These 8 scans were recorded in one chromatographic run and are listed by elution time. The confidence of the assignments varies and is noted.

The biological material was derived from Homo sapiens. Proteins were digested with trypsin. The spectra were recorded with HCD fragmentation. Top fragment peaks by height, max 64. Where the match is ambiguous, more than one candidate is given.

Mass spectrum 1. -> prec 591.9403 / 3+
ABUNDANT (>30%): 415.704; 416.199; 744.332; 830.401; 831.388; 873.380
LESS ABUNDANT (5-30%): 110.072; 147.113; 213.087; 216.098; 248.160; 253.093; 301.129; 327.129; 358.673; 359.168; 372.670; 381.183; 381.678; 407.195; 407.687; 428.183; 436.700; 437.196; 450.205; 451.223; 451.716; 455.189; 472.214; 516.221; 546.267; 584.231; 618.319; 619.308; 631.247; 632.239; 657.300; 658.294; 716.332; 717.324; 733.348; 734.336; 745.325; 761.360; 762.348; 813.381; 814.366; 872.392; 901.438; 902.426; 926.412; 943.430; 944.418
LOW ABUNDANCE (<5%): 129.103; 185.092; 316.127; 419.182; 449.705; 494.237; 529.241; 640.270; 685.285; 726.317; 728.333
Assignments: y1 = 147.113, y2 = 248.160, y5 = 619.308, y6 = 734.336, y7 = 831.388, y7++ = 416.199, y8 = 902.426, y8++ = 451.716, b2 = 216.098, b4 = 516.221, b5 = 631.247, b5++ = 316.127, b6 = 744.332, b6++ = 372.670, b7 = 872.392, b7++ = 436.700, b8 = 943.430, b8++ = 472.214, b14++ = 814.366, y1-H2O = 129.103, y6-H2O = 716.332, y7-H2O = 813.381, y7-H2O++ = 407.195, y7-NH3++ = 407.687, b6-H2O = 726.317, b7-NH3++ = 428.183, b8-NH3 = 926.412, PD-CO internal = 185.092, PD internal = 213.087, HD internal = 253.093, YH internal = 301.129, HDLQ internal = 494.237, YHDL internal = 529.241, PDN[Deamidated]QQ internal = 584.231, PDN[Deamidated]QQT internal = 685.285, imm H = 110.072
Top candidate: SQYHDLQAPDN[Deamidated]QQTK
Certainty: about even
Close rivals: SQYHDLQAPDNQ[Deamidated]QTK [less likely]; SQYHDLQAPDNQQ[Deamidated]TK [less likely]
The doubt is over which residue is modified.
Species: Homo sapiens; Observed mass: 1772.799 Da

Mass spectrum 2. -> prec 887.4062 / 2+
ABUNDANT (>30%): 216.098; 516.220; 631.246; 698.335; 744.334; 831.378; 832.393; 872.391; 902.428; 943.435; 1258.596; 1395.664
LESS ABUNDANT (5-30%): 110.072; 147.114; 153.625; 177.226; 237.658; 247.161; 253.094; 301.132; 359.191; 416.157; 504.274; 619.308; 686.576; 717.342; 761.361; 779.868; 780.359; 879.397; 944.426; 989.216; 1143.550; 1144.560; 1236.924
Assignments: y1 = 147.114, y4 = 504.274, y5 = 619.308, y7 = 831.378, y8 = 902.428, y10 = 1143.550, y11 = 1258.596, y12 = 1395.664, y12++ = 698.335, y13++ = 779.868, b2 = 216.098, b4 = 516.220, b5 = 631.246, b6 = 744.334, b7 = 872.391, b8 = 943.435, y3-NH3 = 359.191, HD internal = 253.094, YH internal = 301.132, YHD internal = 416.157, imm H = 110.072, y10 isotope = 1144.560
Top candidate: SQYHDLQAPDN[Deamidated]QQTK
Certainty: highly likely
Close rivals: SQYHDLQAPDNQ[Deamidated]QTK [less likely]
The doubt is over which residue is modified.
Monoisotopic mass: 1772.7966 Da; Bonds covered: 10 of 14; Species: Homo sapiens; Observed mass: 1772.798 Da

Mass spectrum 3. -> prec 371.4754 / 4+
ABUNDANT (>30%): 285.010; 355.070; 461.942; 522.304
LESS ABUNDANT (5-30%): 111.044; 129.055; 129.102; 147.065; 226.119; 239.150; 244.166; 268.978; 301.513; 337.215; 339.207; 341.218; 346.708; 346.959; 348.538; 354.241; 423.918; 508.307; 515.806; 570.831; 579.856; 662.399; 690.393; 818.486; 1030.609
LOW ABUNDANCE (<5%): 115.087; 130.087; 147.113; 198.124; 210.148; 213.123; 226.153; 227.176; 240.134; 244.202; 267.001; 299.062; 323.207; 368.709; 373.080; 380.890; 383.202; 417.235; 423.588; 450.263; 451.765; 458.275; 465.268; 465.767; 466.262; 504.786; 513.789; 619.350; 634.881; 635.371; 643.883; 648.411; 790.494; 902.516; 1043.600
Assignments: y1 = 147.113, y2 = 244.166, y3 = 341.218, y6 = 648.411, y9 = 1030.609, y9++ = 515.806, y10++ = 579.856, y11++ = 643.883, y12+++ = 461.942, y12++++ = 346.708, y1-H2O = 129.102, y1-NH3 = 130.087, y2-H2O = 226.153, y3-H2O = 323.207, y8-H2O++ = 458.275, y11-H2O++ = 634.881, y11-NH3++ = 635.371, PER internal = 383.202, PERPPL internal = 690.393, y12++++ isotope = 346.959
Top candidate: VPQKPERPPLPPK
Certainty: almost certain
Close rivals: none found
Monoisotopic mass: 1481.8718 Da; Bonds covered: 8 of 12; Species: Homo sapiens; Observed mass: 1481.872 Da

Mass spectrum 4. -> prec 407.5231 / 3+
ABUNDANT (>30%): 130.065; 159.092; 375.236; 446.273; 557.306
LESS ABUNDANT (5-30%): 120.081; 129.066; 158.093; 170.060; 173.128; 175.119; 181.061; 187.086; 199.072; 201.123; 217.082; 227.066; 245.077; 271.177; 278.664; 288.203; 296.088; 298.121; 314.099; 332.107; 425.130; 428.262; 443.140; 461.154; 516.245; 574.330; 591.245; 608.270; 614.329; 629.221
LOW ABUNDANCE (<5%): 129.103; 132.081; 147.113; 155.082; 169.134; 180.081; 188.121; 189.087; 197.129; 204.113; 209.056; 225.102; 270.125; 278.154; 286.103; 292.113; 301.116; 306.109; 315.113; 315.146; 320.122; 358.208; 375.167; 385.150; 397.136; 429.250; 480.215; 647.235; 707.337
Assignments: y1 = 175.119, y2 = 288.203, y3 = 375.236, y3++ = 188.121, y4 = 446.273, y5 = 574.330, b2 = 245.077, b3 = 332.107, b4 = 461.154, b5 = 647.235, y1-NH3 = 158.093, y2-NH3 = 271.177, y3-NH3 = 358.208, y4-H2O = 428.262, y4-NH3 = 429.250, y5-NH3 = 557.306, y5-H2O++ = 278.664, b2-H2O = 227.066, b3-H2O = 314.099, b4-H2O = 443.140, b5-H2O = 629.221, a2 = 217.082, SL-CO internal = 173.128, SL internal = 201.123, WQ internal = 315.146, imm W = 159.092
Top candidate: EDSEWQASLR
Certainty: almost certain
Close rivals: none found
Monoisotopic mass: 1219.5469 Da; Bonds covered: 8 of 9; Species: Homo sapiens; Observed mass: 1219.547 Da

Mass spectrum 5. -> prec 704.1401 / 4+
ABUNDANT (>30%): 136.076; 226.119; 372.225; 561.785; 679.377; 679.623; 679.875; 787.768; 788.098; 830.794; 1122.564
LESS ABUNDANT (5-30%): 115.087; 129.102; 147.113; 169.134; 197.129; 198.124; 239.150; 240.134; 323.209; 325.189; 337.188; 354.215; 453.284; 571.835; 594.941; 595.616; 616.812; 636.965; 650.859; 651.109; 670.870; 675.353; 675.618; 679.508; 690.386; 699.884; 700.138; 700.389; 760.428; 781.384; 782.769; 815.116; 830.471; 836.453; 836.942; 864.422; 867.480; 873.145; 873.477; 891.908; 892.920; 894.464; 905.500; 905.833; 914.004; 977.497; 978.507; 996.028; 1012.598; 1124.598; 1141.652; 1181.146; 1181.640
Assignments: y1 = 147.113, y3 = 372.225, y8 = 864.422, y9 = 977.497, y12++ = 675.353, y15++ = 836.453, y21++ = 1181.146, y21+++ = 787.768, y22+++ = 830.471, y23+++ = 873.145, y24+++ = 905.500, b2 = 197.129, b3 = 325.189, b4 = 453.284, b6 = 679.377, b10++ = 571.835, b21+++ = 760.428, y1-H2O = 129.102, y3-H2O = 354.215, a2 = 169.134, prec-NH3++++ = 699.884, PPK internal = 323.209, imm Y = 136.076, y21+++ isotope = 788.098, y23+++ isotope = 873.477, y24+++ isotope = 905.833, y9 isotope = 978.507, y21++ isotope = 1181.640
Top candidate: VPQKPERPPLPPKPQFLNSGAYPQK
Certainty: almost certain
Close rivals: none found
Monoisotopic mass: 2812.5388 Da; Bonds covered: 12 of 24; Species: Homo sapiens; Observed mass: 2812.531 Da

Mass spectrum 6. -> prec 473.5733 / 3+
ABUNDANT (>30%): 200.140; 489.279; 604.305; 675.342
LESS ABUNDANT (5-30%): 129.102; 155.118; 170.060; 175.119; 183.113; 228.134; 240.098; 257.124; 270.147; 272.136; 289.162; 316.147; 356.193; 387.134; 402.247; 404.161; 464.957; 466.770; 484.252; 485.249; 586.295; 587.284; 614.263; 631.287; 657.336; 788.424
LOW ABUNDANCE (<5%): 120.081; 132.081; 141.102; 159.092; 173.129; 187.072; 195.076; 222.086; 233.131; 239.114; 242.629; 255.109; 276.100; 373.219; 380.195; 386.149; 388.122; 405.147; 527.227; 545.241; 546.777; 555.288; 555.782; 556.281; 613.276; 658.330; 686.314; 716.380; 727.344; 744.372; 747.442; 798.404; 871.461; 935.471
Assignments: y1 = 175.119, y2 = 289.162, y3 = 402.247, y4 = 489.279, y5 = 604.305, y6 = 675.342, y7 = 788.424, y8 = 935.471, b2 = 228.134, b3 = 356.193, b4 = 484.252, b5 = 631.287, b6 = 744.372, y2-NH3 = 272.136, y5-H2O = 586.295, y5-NH3 = 587.284, y6-H2O = 657.336, y8-CH4SO = 871.461, b5-H2O = 613.276, b5-NH3 = 614.263, b6-NH3 = 727.344, a2 = 200.140, a6 = 716.380, AD internal = 187.072, QQ internal = 257.124, QM[Oxidation] internal = 276.100, QQM[Oxidation] internal = 404.161
Top candidate: NIQQM[Oxidation]LADSINR
Certainty: almost certain
Close rivals: none found
Monoisotopic mass: 1417.6984 Da; Bonds covered: 10 of 11; Species: Homo sapiens; Observed mass: 1417.698 Da

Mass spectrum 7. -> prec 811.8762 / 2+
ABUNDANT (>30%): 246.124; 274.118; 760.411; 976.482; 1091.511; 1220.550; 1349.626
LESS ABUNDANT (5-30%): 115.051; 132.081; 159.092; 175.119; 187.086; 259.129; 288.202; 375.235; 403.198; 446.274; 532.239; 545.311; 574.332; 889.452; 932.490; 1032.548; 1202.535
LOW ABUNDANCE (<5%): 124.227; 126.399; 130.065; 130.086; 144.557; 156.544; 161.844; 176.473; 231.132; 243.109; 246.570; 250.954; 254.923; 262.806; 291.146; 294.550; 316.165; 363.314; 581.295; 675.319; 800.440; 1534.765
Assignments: y1 = 175.119, y2 = 288.202, y3 = 375.235, y4 = 446.274, y5 = 574.332, y6 = 760.411, y7 = 889.452, y8 = 976.482, y9 = 1091.511, y10 = 1220.550, b2 = 274.118, y10-H2O = 1202.535, a2 = 246.124, imm W = 159.092
Top candidate: SWKEDSEWQASLR with an M+1 precursor
Certainty: highly likely
Close rivals: none found
Monoisotopic mass: 1620.7532 Da; Bonds covered: 11 of 12; Species: Homo sapiens; Observed mass: 1621.738 Da (M+1 peak)

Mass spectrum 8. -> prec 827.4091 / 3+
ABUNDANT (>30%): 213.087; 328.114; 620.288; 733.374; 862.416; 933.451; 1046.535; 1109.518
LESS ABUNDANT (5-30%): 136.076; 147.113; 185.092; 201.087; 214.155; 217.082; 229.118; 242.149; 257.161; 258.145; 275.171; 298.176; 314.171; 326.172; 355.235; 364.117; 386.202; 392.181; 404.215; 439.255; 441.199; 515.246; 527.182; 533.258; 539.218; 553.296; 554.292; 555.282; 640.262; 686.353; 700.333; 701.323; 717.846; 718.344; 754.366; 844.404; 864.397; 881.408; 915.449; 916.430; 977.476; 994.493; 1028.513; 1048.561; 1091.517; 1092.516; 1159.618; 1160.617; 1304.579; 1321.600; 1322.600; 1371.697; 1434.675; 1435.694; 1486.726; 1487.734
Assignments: y1 = 147.113, y2 = 275.171, y3 = 404.215, y4 = 533.258, y5 = 620.288, y6 = 733.374, y7 = 862.416, y8 = 933.451, y9 = 1046.535, y10 = 1159.618, y12 = 1371.697, y12++ = 686.353, y13 = 1486.726, b2 = 242.149, b3 = 355.235, b6 = 718.344, b7 = 881.408, b8 = 994.493, b9 = 1109.518, b11 = 1321.600, b12 = 1434.675, y2-H2O = 257.161, y2-NH3 = 258.145, y3-H2O = 386.202, y4-H2O = 515.246, y7-H2O = 844.404, y8-H2O = 915.449, y8-NH3 = 916.430, b5-H2O = 553.296, b6-H2O = 700.333, b6-NH3 = 701.323, b9-H2O = 1091.517, b11-NH3 = 1304.579, a2 = 214.155, DP-CO internal = 185.092, AE internal = 201.087, DP internal = 213.087, SE internal = 217.082, ID internal = 229.118, LAE internal = 314.171, IDP internal = 326.172, DPD internal = 328.114, SEM[Oxidation] internal = 364.117, YID internal = 392.181, PDLL internal = 439.255, IDPD internal = 441.199, SEM[Oxidation]Y internal = 527.182, M[Oxidation]YID internal = 539.218, imm Y = 136.076, b9-H2O isotope = 1092.516, y10 isotope = 1160.617, b11 isotope = 1322.600, y13 isotope = 1487.734
Top candidate: QILSEM[Oxidation]YIDPDLLAELSEEQK
Certainty: almost certain
Close rivals: none found
Monoisotopic mass: 2479.2040 Da; Bonds covered: 16 of 20; Species: Homo sapiens; Observed mass: 2479.205 Da